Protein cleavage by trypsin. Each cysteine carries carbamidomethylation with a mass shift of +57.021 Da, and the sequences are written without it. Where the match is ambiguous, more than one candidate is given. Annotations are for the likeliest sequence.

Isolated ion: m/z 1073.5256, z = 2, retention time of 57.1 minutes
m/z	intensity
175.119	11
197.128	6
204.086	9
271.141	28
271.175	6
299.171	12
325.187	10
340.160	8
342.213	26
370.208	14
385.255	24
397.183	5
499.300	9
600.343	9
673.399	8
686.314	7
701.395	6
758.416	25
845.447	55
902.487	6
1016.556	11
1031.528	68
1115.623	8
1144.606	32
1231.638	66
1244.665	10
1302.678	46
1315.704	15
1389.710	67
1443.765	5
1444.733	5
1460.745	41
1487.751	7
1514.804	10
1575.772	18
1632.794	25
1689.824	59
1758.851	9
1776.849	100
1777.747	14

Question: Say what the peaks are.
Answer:
175.119: y1 +R
385.255: y3 +PI
499.300: y4 +N
600.343: y5 +T
701.395: y6 +T
758.416: y7 +G
845.447: y8 +S
1031.528: y9 +W
1144.606: y10 +L
1231.638: y11 +S
1302.678: y12 +A
1389.710: y13 +S
1460.745: y14 +A
1575.772: y15 +D
1632.794: y16 +G
1689.824: y17 +G
1776.849: y18 +S
271.141: b4
370.208: b5 +V
686.314: b9
271.175: y2-NH3
1758.851: y18-H2O
342.213: a5
299.171: int. AAGV
325.187: int. NPI

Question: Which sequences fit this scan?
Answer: AAAGVSGGDASASLWSGTTNPIR (confidence 99%)

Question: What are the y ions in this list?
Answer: y1, y3, y4, y5, y6, y7, y8, y9, y10, y11, y12, y13, y14, y15, y16, y17 and y18.

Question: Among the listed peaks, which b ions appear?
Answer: b4, b5 and b9.